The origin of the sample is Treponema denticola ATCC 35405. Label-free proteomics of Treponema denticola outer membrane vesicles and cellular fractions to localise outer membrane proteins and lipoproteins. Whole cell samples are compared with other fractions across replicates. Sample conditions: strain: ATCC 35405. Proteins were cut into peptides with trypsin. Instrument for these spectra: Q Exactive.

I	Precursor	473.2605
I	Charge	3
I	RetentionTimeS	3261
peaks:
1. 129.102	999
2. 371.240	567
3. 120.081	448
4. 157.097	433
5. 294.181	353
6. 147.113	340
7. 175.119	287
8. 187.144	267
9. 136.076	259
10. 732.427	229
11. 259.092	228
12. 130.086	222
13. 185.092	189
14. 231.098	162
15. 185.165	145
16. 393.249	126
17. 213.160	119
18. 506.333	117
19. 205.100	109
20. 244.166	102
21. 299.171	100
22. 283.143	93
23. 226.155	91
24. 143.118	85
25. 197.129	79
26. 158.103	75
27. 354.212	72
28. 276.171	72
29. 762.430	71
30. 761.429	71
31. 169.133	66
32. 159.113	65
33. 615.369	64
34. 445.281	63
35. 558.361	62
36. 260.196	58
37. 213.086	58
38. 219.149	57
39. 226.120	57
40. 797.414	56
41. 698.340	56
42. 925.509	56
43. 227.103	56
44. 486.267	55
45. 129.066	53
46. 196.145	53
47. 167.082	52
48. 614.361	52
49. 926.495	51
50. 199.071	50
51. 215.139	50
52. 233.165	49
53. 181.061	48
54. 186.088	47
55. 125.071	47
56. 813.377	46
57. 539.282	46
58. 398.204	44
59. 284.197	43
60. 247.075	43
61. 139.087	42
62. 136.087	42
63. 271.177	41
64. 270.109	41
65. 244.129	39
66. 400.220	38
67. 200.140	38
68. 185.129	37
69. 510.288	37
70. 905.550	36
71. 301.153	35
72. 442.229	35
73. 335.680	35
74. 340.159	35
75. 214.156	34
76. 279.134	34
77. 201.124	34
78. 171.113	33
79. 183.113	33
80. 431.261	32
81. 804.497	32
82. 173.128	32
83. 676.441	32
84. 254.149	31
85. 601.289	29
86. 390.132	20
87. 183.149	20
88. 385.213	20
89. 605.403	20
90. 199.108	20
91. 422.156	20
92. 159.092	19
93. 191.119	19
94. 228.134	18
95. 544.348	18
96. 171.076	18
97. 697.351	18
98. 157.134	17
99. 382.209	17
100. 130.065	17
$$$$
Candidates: {"DPGDKTGAAVIVFK": "99%"}
PTMs: none | Monoisotopic mass: 1416.7613 Da | Matched intensity: 37% | Backbone bonds with an ion: 10 of 13 | Species: Treponema denticola | Measured neutral mass: 1416.760 Da | Order not fixed by the main ion series: D1-P2, D4-K5, G7-A8
Matched peaks: 120.08 imm(F), 129.10 y1-H2O, 130.09 y1-NH3, 147.11 y1, 185.09 a2, 197.13 y3²⁺, 213.09 b2, 270.11 b3, 276.17 y2-H2O, 284.20 int. AVI, 294.18 y2, 299.17 int. GAAV, 301.15 int. GDK, 393.25 y3, 398.20 int. PGDK, 506.33 y4, 605.40 y5, 676.44 y6, 804.50 y8, 813.38 b9, 905.55 y9